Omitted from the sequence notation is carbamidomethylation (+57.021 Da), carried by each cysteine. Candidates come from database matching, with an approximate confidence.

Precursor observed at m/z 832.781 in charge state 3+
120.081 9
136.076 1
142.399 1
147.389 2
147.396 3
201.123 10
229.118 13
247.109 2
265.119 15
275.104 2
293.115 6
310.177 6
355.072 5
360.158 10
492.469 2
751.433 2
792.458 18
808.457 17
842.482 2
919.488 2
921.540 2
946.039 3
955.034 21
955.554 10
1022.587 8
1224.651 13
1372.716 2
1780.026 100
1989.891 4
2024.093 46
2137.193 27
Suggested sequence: DLMLDEPVPLTRPLPQPSPPQR (0.90)
Share of listed intensity explained: 68% | Cleavages seen: 6 of 21 | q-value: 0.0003 | Protein: Katanin p80 WD40 repeat-containing subunit B1 (LOC113501011, A0A7E5WBI4) | Species: Trichoplusia ni | Measured neutral mass: 2495.321 Da | Residues the ladder does not order: D1-L2, P7-V8, P9-R22
Peak annotations: 201.12 (a_2); 229.12 (b_2); 360.16 (b_3); 792.46 (y_14++); 946.04 (y_17-H2O++); 955.03 (y_17++); 1780.03 (y_16); 2024.09 (y_18); 2137.19 (y_19)

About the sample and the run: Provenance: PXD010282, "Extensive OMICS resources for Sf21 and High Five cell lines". The study covers Spodoptera frugiperda and Trichoplusia ni. Sample details: strain: High Five; material: cells; extract: tryptic peptides, high pH reversed-phase prefractionated; method: MaxQuant Andromeda peak list, HCD FTMS. The protease here was trypsin. These are deconvoluted peaks, so an ion of higher charge, the precursor included, can appear at its 1+ m/z.